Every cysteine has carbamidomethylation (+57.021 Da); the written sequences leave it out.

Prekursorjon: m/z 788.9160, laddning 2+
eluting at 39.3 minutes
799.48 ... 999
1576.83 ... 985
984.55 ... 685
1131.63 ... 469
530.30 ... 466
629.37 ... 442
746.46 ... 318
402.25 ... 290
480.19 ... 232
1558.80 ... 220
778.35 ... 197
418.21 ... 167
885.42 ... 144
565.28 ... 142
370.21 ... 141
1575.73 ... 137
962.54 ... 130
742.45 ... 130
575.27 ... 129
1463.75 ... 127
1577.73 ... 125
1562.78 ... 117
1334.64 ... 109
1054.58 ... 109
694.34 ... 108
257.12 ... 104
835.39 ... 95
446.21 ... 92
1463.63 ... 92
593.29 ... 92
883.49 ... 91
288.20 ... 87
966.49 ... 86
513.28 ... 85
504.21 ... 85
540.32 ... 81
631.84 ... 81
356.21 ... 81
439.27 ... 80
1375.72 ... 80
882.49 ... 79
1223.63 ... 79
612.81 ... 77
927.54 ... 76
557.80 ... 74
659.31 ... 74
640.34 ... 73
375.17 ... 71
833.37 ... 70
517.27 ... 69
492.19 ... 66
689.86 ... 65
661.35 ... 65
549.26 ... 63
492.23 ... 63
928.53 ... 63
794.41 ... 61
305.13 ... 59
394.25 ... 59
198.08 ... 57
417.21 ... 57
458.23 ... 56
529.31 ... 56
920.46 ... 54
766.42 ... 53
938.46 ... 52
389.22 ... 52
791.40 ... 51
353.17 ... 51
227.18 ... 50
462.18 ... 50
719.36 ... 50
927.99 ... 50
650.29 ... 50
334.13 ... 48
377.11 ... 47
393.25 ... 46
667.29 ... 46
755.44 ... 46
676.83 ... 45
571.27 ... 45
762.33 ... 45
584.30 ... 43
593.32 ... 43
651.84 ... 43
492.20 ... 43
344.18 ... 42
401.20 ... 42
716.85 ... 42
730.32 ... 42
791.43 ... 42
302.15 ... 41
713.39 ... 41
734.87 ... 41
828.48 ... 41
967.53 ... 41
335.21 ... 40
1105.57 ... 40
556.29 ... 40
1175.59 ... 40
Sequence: LSGGMFGQGLVQNIR (0.99)
Elemental formula: C68H113N21O20S
Monoisotopic mass: 1575.8191 Da
Intensity explained: 52%
Protein: Potassium binding protein Kbp (CCNA_02779, A0A0H3C9Z0)
Protein positions: 56-70
Species: Caulobacter vibrioides
Identified fragments: 288.20 y2 | 402.25 y3 | 530.30 y4 | 629.37 y5 | 742.45 y6 | 799.48 y7 | 927.54 y8 | 984.55 y9 | 1131.63 y10 | 631.84 y11(2+) | 1463.75 y14 | 446.21 b5 | 593.29 b6 | 650.29 b7 | 778.35 b8 | 835.39 b9 | 1175.59 b12 | 513.28 y4-NH3 | 967.53 y9-NH3 | 557.80 y10-NH3(2+) | 651.84 y12-NH3(2+) | 575.27 b6-H2O | 418.21 a5 | 565.28 a6 | 1576.83 precursor

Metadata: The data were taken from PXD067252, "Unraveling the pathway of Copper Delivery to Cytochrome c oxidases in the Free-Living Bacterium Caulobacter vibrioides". This one is from Caulobacter vibrioides NA1000. Cleaved with trypsin. These spectra were measured on timsTOF Pro.